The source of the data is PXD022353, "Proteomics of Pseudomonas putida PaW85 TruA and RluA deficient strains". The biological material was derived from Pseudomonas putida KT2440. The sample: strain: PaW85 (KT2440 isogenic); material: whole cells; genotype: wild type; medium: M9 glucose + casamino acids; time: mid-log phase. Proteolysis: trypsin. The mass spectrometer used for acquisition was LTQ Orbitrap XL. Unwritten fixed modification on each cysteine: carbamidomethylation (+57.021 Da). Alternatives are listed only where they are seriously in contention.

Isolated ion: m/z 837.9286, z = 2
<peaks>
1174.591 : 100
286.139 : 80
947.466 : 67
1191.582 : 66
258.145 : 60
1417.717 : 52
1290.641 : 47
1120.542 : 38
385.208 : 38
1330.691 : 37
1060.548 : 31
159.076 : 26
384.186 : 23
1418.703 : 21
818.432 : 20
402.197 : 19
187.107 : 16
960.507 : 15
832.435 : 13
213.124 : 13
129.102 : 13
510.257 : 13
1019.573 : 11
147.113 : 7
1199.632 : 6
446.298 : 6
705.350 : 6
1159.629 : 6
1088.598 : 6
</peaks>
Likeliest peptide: SAVSGVNLDDEAASLVK - 99%
Modifications: none; Elemental formula: C70H119N19O28; Calculated mass: 1673.8472 Da; Mass error: -2.7 ppm; Taxon: Pseudomonas putida; Stretches of unproven order: S1-A2, D10-A13, S14-V16
Marked peaks:
m/z 1174.59: y11
m/z 947.47: y9
m/z 258.15: b3
m/z 1417.72: y14
m/z 1330.69: y13
m/z 1060.55: y10
m/z 159.08: b2
m/z 384.19: b5-H2O
m/z 402.20: b5
m/z 187.11: internal-VS
m/z 832.44: y8
m/z 129.10: y1-H2O
m/z 147.11: y1
m/z 446.30: y4